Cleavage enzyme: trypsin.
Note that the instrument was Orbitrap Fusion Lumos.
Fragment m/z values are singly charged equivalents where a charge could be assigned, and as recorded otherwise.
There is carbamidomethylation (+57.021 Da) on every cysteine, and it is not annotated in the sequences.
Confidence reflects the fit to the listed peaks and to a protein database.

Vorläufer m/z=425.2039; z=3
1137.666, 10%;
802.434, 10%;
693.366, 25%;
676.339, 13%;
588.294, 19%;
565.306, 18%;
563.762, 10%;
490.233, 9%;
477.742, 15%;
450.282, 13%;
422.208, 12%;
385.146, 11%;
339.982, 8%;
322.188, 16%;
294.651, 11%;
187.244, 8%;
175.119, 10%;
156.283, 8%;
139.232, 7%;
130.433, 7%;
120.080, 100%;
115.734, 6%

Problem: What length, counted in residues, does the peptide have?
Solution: Residue count: 10.

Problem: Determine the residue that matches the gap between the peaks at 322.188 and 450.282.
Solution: The peaks are 128.094 apart, matching lysine (K) with residue mass 128.095.

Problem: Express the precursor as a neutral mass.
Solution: It is 1272.590 Da, since (m/z − 1.00728) × 3 gives that value.

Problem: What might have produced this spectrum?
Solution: FGDNFQDKFR
Match probability: 99%

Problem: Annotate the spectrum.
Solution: 120.080 [imm. F], 693.366 [y5], 565.306 [y4], 322.188 [y2], 477.742 [y7^2], 450.282 [y3], 676.339 [y5-NH3], 175.119 [y1], 563.762 [y9^2]

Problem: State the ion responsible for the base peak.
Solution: m/z 120.080: imm. F, the immonium ion of phenylalanine.

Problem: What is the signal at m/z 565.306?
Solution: m/z 565.306: y4, the last 4 residues (DKFR), charge 1+.

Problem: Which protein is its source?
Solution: LD23647p (Dmel\CG5787, Q9VK59), residues 122 to 131.